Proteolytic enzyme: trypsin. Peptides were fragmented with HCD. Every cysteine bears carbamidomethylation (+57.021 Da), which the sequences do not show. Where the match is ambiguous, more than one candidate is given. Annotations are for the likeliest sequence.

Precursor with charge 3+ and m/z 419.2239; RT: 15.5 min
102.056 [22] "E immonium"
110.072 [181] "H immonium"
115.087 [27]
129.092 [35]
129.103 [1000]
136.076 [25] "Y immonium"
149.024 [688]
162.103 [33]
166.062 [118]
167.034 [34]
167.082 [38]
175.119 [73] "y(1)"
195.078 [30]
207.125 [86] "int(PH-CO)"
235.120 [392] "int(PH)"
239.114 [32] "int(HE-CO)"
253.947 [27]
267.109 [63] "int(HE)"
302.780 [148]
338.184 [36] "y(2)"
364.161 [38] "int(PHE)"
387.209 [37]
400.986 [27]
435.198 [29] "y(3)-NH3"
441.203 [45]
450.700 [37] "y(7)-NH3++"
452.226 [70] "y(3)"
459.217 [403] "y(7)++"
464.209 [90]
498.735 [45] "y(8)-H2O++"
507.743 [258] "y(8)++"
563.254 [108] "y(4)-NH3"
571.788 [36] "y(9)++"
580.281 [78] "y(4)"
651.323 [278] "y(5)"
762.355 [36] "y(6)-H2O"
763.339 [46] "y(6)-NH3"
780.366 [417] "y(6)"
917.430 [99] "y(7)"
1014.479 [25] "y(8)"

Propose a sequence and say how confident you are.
{"LKPHEAQNYR": 0.99}

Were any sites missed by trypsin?
Zero.